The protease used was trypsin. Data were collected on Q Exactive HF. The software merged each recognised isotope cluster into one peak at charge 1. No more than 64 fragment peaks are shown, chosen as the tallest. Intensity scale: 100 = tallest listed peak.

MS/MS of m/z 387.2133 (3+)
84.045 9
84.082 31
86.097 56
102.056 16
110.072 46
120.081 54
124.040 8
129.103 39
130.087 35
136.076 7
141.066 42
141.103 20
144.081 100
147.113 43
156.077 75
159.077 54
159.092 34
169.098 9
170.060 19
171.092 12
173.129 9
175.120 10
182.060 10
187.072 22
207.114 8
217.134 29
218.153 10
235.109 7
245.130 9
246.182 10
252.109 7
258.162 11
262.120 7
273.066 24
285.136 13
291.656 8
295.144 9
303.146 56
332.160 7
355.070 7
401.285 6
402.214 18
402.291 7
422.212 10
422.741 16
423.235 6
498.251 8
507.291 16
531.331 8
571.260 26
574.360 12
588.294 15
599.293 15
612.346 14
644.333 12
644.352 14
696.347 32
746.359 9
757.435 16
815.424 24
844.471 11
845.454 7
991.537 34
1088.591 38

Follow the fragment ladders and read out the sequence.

The 3+ precursor at m/z 387.2133 corresponds to a neutral mass of 1158.618 Da.

Stepping through the y ions from the C-terminus, beginning from water plus a proton (19.018):
y1 147.113: +128.095 = K
y2 246.182: +99.069 = V
y4 507.291: +261.109 = a gap (could be F + N, in either order)
y5 644.352: +137.061 = H
y6 757.435: +113.083 = L/I
y7 844.471: +87.036 = S
y8 991.537: +147.066 = F
y9 1088.591: +97.054 = P
From the final y ion to the whole peptide (MH+): 71.03 = A

These singly charged ions give only part of the sequence: APFSLH<gap 261.109>VK. I and L are not distinguished.

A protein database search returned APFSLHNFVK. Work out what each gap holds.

261.109 Da is NF, whose residues add up to 261.111.
Its calculated mass is 1158.619 Da, and the precursor gives 1158.618.

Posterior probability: 0.99
What each peak is: 84.082 = K-NH3 immonium; 86.097 = L/I immonium; 110.072 = H immonium; 120.081 = F immonium; 129.103 = y1-H2O; 130.087 = y1-NH3; 141.103 = a2; 147.113 = y1; 169.098 = b2; 246.182 = y2; 332.160 = internal PFS; 422.741 = y7++; 498.251 = internal HNFV; 507.291 = y4; 644.352 = y5; 696.347 = internal PFSLHN; 757.435 = y6; 844.471 = y7; 991.537 = y8; 1088.591 = y9